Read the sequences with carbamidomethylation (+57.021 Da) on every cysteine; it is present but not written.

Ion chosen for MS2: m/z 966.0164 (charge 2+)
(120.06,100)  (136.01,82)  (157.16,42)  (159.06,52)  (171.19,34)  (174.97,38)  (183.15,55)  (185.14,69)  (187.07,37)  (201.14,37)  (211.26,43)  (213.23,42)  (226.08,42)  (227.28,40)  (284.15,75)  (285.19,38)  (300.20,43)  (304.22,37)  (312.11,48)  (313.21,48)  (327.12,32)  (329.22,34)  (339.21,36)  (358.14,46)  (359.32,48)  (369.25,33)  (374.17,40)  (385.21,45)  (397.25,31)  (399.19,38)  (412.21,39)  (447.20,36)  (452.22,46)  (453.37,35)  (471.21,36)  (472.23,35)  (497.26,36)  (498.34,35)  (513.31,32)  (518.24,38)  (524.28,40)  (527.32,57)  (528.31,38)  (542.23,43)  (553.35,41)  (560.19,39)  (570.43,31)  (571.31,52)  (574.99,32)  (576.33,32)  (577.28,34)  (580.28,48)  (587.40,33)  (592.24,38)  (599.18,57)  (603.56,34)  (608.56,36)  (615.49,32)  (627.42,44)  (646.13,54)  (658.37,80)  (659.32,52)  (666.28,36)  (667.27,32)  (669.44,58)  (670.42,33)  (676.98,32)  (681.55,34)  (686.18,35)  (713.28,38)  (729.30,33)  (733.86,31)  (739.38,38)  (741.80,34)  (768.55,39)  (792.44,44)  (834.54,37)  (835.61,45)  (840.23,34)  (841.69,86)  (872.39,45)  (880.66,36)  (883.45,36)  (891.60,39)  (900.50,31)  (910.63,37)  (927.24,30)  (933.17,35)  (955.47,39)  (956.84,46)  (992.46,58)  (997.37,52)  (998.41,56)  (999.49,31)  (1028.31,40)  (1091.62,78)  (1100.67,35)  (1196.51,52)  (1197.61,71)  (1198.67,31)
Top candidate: LAVLTGDAVVTVSLECQR, probability 90%
Theoretical neutral mass: 1930.0194 Da | Error: -0.6 ppm | Neutral mass: 1930.018 Da | Order not fixed by the main ion series: L1-A2, T5-V9, S13-L14, E15-Q17
Fragment ions:
| m/z | ion |
|---|---|
| 174.97 | y1 +R |
| 592.24 | y4 +ECQ |
| 792.44 | y6 +SL |
| 891.60 | y7 +V |
| 992.46 | y8 +T |
| 1091.62 | y9 +V |
| 185.14 | b2 +LA |
| 284.15 | b3 +V |
| 397.25 | b4 +L |
| 157.16 | a2 |
| 956.84 | parent-H2O^2 |

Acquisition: Sample origin: Salmonella phage SPN3US. Peptides were generated by digestion with trypsin. Instrument = Orbitrap Fusion Lumos. Fragment tolerance: 0.5 m/z.